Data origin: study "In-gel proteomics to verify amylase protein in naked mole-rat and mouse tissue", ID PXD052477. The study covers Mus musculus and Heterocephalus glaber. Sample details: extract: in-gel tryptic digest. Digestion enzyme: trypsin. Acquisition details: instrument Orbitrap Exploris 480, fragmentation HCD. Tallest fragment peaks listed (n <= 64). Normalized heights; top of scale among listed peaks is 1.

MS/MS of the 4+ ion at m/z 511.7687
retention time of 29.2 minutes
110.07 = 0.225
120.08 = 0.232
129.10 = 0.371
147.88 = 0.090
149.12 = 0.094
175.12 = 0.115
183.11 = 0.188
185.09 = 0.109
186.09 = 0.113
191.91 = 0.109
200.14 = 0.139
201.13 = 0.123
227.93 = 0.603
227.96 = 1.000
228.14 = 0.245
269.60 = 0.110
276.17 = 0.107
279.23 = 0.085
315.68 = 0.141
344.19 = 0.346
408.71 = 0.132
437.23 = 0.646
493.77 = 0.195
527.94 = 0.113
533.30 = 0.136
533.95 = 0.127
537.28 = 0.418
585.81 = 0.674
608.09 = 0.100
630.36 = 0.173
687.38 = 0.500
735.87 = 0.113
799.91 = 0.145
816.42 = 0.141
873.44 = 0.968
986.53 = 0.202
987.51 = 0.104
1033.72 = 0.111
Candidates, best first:
- LNAFKADNPSLGEGPEKTR (prob. 0.99)
Formula: C88H142N26O30 | Precursor mass error: +3.5 ppm | Bond coverage: 13 of 18 | Neutral mass: 2043.046 Da
Assigned peaks:
120.08: imm(F)
175.12: y1
183.11: int(SL-H2O)
185.09: int(PS)
186.09: int(NA)
200.14: a2
201.13: int(SL)
228.14: b2
276.17: y2
315.68: y5^2+
344.19: y6^2+
408.71: y7^2+
437.23: y8^2+
493.77: y9^2+
533.30: y4
537.28: y10^2+
585.81: y11^2+
630.36: y5
687.38: y6
735.87: y14^2+
799.91: y15^2+
816.42: y7
873.44: y8
986.53: y9